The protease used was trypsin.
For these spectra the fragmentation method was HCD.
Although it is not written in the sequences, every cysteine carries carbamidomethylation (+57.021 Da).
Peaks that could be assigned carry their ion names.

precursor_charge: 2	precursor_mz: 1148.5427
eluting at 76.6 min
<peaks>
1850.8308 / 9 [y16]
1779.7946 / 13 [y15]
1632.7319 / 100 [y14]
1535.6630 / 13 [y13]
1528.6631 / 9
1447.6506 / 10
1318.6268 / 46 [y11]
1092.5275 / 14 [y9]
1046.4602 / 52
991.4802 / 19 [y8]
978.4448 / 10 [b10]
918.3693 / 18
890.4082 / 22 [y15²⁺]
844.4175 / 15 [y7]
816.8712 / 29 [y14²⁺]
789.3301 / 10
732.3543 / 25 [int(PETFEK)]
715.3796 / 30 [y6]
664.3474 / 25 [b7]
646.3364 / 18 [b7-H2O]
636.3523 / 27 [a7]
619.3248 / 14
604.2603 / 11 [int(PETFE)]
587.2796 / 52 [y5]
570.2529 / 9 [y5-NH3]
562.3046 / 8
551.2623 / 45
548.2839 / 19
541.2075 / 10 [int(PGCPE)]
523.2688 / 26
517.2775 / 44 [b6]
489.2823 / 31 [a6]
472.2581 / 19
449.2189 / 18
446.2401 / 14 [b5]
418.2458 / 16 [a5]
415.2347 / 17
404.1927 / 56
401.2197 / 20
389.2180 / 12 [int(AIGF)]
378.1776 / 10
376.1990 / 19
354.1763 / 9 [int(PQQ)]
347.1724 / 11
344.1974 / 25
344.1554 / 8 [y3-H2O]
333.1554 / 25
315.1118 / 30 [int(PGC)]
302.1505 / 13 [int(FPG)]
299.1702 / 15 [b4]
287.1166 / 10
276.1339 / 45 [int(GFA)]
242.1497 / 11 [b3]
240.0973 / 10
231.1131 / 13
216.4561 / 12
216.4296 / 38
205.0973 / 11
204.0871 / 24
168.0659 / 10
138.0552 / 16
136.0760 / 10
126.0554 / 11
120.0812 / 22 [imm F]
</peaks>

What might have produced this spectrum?
GAIGFAFPGCPETFEKPQQQS, confident

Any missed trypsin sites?
There are none.